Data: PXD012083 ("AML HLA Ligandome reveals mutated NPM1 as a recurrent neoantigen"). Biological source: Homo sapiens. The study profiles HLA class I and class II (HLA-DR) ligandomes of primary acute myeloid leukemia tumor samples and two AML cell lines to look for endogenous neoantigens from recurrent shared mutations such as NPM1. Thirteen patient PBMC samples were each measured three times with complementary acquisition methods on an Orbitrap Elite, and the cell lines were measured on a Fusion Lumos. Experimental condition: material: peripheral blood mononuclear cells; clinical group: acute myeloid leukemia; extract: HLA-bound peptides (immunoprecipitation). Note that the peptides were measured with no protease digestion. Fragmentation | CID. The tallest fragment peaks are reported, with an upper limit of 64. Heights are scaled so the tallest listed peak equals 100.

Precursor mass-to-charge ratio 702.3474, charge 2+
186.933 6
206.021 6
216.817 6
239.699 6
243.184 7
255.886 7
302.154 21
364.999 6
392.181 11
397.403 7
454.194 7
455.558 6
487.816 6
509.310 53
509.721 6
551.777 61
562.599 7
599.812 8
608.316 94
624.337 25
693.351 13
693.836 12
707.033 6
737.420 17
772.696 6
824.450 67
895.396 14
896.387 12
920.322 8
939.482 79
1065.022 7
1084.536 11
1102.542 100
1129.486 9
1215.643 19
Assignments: b3 302.154; internal-IYD 392.181; y4 509.310; y9^2 551.777; y10-NH3^2 599.812; y10^2 608.316; y5 624.337; parent-H2O^2 693.351; parent-NH3^2 693.836; y6 737.420; y7 824.450; b8 895.396; y8 939.482; y9-H2O 1084.536; y9 1102.542; b10 1129.486; y10 1215.643
Proposed sequence: GMIYDSLDYAKK, very strong
PTMs: none; Molecular formula: C63H98N14O20S; Monoisotopic mass: 1402.6803 Da; Matched intensity: 83%; Protein: Small ribosomal subunit protein eS24 (RPS24, P62847); Organism: Homo sapiens; Measured neutral mass: 1402.680 Da